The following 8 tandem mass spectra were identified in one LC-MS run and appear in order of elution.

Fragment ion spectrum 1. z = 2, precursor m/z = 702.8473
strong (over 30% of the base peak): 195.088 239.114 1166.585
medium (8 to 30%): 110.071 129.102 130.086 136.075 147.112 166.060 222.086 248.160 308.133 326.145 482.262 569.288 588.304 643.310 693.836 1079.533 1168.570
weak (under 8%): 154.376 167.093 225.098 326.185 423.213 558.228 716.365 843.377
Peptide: THSYSIFSYATK [0.90]
Mods: none; Bond coverage: 7 of 11; Residues the ladder does not order: T1-H2, Y4-I6, Y9-A10
Peak annotations: y1 (147.112); y2 (248.160); y4 (482.262); y5 (569.288); y6 (716.365); y9 (1079.533); y10 (1166.585); b2 (239.114); b3 (326.145); y1-H2O (129.102); y1-NH3 (130.086); y11-H2O++ (643.310); b3-H2O (308.133); b5-H2O (558.228); parent-H2O++ (693.836); int. HS (225.098); H immonium (110.071); Y immonium (136.075)

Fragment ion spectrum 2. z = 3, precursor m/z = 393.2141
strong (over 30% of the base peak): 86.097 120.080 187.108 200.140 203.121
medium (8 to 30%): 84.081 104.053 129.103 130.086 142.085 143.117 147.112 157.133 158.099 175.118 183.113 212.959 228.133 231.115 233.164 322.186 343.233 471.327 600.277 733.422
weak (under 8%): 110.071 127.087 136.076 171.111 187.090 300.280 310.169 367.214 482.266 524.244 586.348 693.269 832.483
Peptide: DVMVFDKPVK [0.99]
Mods: none; Bond coverage: 7 of 9; Residues the ladder does not order: D1-V2, P8-V9
Peak annotations: y1 (147.112); y3 (343.233); y4 (471.327); y5 (586.348); y6 (733.422); y6++ (367.214); y7 (832.483); y8++ (482.266); y1-H2O (129.103); y1-NH3 (130.086); a2 (187.108); K-NH3 immonium (84.081); M immonium (104.053); F immonium (120.080)

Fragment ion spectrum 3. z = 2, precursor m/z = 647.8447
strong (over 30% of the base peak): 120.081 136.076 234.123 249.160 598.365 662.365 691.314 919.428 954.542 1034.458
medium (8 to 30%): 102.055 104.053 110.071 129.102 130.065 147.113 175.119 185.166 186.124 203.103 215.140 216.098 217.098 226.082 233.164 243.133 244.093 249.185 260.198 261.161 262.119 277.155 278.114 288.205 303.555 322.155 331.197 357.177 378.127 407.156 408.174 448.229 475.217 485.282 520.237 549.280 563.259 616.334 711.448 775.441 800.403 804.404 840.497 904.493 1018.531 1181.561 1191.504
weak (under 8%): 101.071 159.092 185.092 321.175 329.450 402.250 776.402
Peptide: LYNEIINLM[+15.9949]R [0.99]
Mods: oxidation on M9; Bond coverage: 7 of 9; Residues the ladder does not order: L1-Y2, N7-L8
Peak annotations: y1 (175.119); y2 (322.155); y4 (549.280); y5 (662.365); y6 (775.441); y7 (904.493); y8 (1018.531); b2 (277.155); b4 (520.237); y4-CH4SO (485.282); y5-CH4SO (598.365); y6-CH4SO (711.448); y7-CH4SO (840.497); y8-CH4SO (954.542); a2 (249.160); int. NEI (357.177); int. YNE (407.156); E immonium (102.055); M immonium (104.053); Y immonium (136.076)
Probably co-isolated: NFDDIQDSWR (2+, m/z 648.28): b2 (262.119); y3 (448.229); y4 (563.259); y5 (691.314); y6 (804.404); y7 (919.428); y8 (1034.458)

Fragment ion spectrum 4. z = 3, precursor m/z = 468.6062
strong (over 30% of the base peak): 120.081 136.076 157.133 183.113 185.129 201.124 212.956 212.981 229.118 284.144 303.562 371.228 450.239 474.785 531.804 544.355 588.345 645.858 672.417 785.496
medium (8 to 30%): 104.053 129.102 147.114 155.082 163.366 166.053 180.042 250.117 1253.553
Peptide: IDLNYLQQLRK [0.99]
Mods: none; Bond coverage: 8 of 10; Residues the ladder does not order: Q8-R10
Peak annotations: y1 (147.114); y4 (544.355); y5 (672.417); y6 (785.496); y7++ (474.785); y8++ (531.804); y9++ (588.345); y10++ (645.858); b2 (229.118); y1-H2O (129.102); a2 (201.124); Y immonium (136.076)

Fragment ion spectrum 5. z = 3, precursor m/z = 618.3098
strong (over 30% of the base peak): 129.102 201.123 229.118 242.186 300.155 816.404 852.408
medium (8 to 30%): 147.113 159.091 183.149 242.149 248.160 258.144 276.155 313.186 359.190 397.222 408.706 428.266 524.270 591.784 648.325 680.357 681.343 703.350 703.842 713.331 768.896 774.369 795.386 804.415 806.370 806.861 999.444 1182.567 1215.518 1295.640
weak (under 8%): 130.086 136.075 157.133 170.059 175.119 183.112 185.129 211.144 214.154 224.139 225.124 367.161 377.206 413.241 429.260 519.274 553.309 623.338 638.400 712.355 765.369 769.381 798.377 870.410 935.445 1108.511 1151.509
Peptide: LKWPLSEM[+15.9949]GDGVFETK [0.99]
Mods: oxidation on M8; Bond coverage: 13 of 15; Residues the ladder does not order: P4-L5, S6-E7
Peak annotations: y1 (147.113); y2 (248.160); y3 (377.206); y4 (524.270); y5 (623.338); y6 (680.357); y7 (795.386); y8 (852.408); y9 (999.444); y11 (1215.518); y13++ (713.331); y14++ (806.370); y15++ (870.410); b2 (242.186); b3 (428.266); b5 (638.400); y1-H2O (129.102); y1-NH3 (130.086); y3-H2O (359.190); y9-CH4SO (935.445); y14-CH4SO++ (774.369); int. WPL (397.222); W immonium (159.091)

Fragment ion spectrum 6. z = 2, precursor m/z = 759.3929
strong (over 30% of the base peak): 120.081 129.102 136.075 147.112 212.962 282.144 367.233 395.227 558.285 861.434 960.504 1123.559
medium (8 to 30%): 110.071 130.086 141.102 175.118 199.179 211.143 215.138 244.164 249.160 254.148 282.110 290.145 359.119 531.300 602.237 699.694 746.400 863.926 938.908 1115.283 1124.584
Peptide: [-17.0265]-QAVLYVDSQEAALK [0.90]
Mods: cyclisation to pyroglutamate on the N-terminus; Bond coverage: 6 of 13; Residues the ladder does not order: Q1-V3, S8-L13
Peak annotations: y1 (147.112); y7 (746.400); y8 (861.434); y9 (960.504); y10 (1123.559); b3 (282.144); b4 (395.227); b5 (558.285); y1-H2O (129.102); y1-NH3 (130.086); a3 (254.148); a4 (367.233); Y immonium (136.075)

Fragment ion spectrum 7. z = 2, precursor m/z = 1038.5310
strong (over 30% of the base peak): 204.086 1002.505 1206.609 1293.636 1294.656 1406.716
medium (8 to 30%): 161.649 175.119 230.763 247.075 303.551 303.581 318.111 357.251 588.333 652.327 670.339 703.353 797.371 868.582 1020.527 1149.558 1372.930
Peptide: AELDQLLSGFGLEDSGSPLK [0.90]
Mods: none; Bond coverage: 8 of 19; Residues the ladder does not order: A1-L6, G11-E13, S15-S17, P18-K20
Peak annotations: y3 (357.251); y6 (588.333); y7 (703.353); y10 (1002.505); y11 (1149.558); y12 (1206.609); y13 (1293.636); y14 (1406.716); b6 (670.339); b6-H2O (652.327)

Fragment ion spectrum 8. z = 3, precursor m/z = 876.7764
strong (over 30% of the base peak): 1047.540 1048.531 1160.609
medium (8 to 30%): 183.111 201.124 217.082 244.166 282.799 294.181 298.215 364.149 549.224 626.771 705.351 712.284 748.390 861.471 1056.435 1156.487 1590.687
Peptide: SEFNAYSQEVITVLGEIDLMLEK [0.90]
Mods: none; Bond coverage: 9 of 22; Residues the ladder does not order: S1-E2, N4-A5, S7-E9, V10-V13, G15-E16, D18-K23
Peak annotations: y6 (748.390); y7 (861.471); y9 (1047.540); y10 (1160.609); b2 (217.082); b3 (364.149); b5 (549.224); b6 (712.284); b9 (1056.435); int. TV-H2O (183.111); int. TV (201.124)

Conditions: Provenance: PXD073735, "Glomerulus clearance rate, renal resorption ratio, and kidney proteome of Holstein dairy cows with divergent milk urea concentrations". Source organism: Bos taurus. Experimental condition: strain: German Holstein; material: kidney cortex and medulla; medium: total mixed ration, 15% crude protein. Digestion: trypsin. The instrument was Q Exactive HF.